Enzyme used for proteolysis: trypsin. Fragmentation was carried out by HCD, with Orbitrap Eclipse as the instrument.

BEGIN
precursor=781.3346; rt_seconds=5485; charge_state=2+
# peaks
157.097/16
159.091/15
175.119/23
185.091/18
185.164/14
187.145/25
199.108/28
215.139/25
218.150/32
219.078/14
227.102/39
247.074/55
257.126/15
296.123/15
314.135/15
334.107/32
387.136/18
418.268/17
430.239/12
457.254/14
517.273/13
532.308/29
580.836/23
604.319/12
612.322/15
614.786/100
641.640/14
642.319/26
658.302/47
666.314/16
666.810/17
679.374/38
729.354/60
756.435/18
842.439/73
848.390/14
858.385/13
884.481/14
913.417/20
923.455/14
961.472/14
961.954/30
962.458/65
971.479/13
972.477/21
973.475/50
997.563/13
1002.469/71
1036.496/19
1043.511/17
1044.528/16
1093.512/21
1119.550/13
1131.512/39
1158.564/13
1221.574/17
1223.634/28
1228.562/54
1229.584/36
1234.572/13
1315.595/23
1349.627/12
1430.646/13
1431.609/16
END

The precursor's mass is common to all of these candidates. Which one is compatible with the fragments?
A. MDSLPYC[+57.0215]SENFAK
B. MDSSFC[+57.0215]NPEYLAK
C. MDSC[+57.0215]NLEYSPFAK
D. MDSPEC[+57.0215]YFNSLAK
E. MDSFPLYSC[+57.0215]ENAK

Best fit: D
Matched b and y ions: 8 for A, 8 for B, 8 for C, 13 for D and 8 for E.

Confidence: confident, 99%
Matched peaks: y2 (218.150) | a2 (219.078) | b2 (247.074) | internal SPE-H2O (296.123) | internal SPE (314.135) | b3 (334.107) | internal PEC[+57.0215] (387.136) | y4 (418.268) | y5 (532.308) | y10 2+ (614.786) | y11 2+ (658.302) | y6 (679.374) | y7 (842.439) | y8 (1002.469) | y9 (1131.512) | y10 (1228.562) | y11 (1315.595)